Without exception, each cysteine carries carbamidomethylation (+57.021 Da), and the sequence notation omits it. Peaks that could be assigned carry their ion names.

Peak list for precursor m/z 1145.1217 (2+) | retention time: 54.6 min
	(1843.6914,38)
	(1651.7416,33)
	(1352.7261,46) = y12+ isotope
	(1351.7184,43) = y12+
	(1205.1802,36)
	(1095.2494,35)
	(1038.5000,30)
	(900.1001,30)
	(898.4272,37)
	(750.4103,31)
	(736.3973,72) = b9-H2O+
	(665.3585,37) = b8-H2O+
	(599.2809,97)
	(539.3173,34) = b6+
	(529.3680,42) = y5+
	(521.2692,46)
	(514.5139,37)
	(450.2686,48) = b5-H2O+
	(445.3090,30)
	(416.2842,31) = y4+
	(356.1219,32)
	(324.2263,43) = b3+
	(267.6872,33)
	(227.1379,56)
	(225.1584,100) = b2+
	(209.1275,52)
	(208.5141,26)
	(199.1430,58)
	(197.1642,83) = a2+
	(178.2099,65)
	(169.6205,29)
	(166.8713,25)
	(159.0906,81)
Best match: [Delta:H(2)C(2)]-VVVSGAGSAAIACTDLYVLLGVK [low, 40%]; or another sequence or form [low, 60%]
Observed mass: 2288.229 Da

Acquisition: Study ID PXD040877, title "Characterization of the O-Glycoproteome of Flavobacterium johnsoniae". The sample comes from Flavobacterium johnsoniae UW101. Sample details: strain: UW101; material: soluble fraction; extract: SDS-PAGE gel bands, trypsin digest. Enzyme used for proteolysis: trypsin. Analysis was carried out on Orbitrap Fusion Lumos.